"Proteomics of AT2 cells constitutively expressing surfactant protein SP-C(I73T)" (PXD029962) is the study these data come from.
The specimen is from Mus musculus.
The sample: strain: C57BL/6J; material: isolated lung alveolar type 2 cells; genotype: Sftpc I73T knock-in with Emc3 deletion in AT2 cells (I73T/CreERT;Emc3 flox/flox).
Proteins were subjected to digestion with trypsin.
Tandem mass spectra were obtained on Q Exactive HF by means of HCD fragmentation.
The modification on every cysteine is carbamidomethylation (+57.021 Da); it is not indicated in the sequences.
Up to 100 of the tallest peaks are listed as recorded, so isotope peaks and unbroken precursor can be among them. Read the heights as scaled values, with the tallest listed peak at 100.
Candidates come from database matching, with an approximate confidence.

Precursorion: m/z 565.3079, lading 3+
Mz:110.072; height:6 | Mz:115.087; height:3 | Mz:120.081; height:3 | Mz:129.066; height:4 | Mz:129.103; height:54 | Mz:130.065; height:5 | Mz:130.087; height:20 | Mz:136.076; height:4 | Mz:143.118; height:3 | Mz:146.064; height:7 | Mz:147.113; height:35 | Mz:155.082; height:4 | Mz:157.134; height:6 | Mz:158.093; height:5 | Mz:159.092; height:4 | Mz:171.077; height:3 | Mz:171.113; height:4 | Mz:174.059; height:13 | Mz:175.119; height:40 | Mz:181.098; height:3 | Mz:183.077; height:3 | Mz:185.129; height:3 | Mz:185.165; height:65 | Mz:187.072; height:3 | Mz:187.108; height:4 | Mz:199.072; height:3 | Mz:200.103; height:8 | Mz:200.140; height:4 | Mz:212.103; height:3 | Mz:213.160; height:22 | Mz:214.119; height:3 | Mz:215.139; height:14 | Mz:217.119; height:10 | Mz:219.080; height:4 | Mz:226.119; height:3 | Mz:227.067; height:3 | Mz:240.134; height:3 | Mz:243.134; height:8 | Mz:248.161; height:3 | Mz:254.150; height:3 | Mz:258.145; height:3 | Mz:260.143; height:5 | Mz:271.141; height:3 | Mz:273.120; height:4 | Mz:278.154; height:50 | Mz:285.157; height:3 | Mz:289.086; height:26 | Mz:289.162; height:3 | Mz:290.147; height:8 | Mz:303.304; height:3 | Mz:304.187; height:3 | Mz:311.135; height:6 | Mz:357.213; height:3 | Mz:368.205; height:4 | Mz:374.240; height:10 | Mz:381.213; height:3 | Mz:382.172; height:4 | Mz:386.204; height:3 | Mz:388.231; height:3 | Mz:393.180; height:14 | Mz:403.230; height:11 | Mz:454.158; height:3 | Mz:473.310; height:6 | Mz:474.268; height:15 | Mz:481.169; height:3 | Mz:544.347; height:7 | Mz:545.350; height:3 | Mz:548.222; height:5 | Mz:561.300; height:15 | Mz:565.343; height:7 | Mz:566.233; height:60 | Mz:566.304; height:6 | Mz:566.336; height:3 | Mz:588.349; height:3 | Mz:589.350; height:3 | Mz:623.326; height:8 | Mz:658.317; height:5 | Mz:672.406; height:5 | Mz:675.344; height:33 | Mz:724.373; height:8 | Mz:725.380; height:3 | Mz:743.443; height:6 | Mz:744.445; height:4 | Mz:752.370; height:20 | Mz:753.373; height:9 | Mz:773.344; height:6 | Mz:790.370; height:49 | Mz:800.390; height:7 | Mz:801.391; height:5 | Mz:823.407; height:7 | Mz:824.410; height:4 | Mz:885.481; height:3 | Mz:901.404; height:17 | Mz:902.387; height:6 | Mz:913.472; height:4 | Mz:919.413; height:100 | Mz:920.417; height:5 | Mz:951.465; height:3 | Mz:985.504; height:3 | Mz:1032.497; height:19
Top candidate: RPGGPTGEAQAQAVNIK
Confidence in the match: high, 90%
Other contenders: nothing close
Modified residues: none
Formula: C71H120N24O24
Matched intensity: 21%
Source protein: LLGL scribble cell polarity complex component 2 (Llgl2, Q3TJ91)
Taxon: Mus musculus
Residues whose order the peaks leave open: R1-G4, P5-G7, N15-I16
Matched peaks: y1-H2O (129.103); y1-NH3 (130.087); y1 (147.113); y3-NH3 (357.213); b4 (368.205); y3 (374.240); y4 (473.310); y5 (544.347); y5+i (545.350); b7 (623.326); y6 (672.406); a8 (724.373); a8+i (725.380); y7 (743.443); y7+i (744.445); b8 (752.370); b8+i (753.373); b9 (823.407); b9+i (824.410); b10 (951.465)
Apparently also in the isolation window: VLEDNSALDR (2+), giving y1 (175.119); b2 (213.160); y2 (290.147); y3 (403.230); y4 (474.268); y5 (561.300); y6 (675.344); y7 (790.370); y8 (919.413); y9 (1032.497)